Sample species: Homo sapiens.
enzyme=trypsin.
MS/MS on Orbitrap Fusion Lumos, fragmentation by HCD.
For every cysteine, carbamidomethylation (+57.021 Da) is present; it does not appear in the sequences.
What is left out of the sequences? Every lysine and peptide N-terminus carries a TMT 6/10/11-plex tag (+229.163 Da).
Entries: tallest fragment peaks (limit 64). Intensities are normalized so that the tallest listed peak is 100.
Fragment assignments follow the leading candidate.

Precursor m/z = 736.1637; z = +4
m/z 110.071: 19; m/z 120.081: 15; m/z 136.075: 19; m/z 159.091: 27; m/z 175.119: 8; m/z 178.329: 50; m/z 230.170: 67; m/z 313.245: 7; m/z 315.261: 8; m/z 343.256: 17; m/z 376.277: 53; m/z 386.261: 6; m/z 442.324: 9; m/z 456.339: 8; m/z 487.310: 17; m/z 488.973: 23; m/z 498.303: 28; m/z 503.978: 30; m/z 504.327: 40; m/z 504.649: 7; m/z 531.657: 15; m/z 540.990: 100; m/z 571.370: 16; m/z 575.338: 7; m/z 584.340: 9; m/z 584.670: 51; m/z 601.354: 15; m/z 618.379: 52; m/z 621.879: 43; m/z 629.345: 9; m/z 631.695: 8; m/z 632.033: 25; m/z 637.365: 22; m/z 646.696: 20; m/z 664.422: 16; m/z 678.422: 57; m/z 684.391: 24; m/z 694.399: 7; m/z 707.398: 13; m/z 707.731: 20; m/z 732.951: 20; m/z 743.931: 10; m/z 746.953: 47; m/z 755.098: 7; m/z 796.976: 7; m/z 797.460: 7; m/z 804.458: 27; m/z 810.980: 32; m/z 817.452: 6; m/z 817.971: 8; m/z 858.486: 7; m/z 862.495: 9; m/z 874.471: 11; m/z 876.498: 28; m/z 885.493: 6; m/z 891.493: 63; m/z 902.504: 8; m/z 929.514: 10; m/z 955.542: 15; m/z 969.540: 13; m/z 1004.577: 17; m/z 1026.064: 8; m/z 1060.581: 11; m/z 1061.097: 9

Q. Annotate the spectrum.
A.
110.071 → imm H
159.091 → imm W
230.170 → whole tag
315.261 → a1
343.256 → b1
376.277 → y1
442.324 → b2
487.310 → y2-NH3
498.303 → b9+++
540.990 → b10+++
571.370 → b3
584.670 → b11+++
601.354 → y3-NH3
618.379 → y3
621.879 → b7++
646.696 → b12+++
678.422 → b8++
684.391 → b13+++
746.953 → b9++
804.458 → y4
810.980 → b10++
874.471 → y5-NH3
876.498 → b11++
885.493 → b6
891.493 → y5
969.540 → b12++
1004.577 → y6

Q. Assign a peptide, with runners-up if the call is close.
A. {"LVEGQEKLHQMWLSWNQK": 0.99}

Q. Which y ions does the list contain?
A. y1, y3, y4, y5 and y6.

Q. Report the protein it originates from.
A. Perilipin-3 (PLIN3, O60664), residues 290 to 307.

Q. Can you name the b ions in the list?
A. b1, b2, b3, b6, b7, b8, b9, b10, b11, b12 and b13.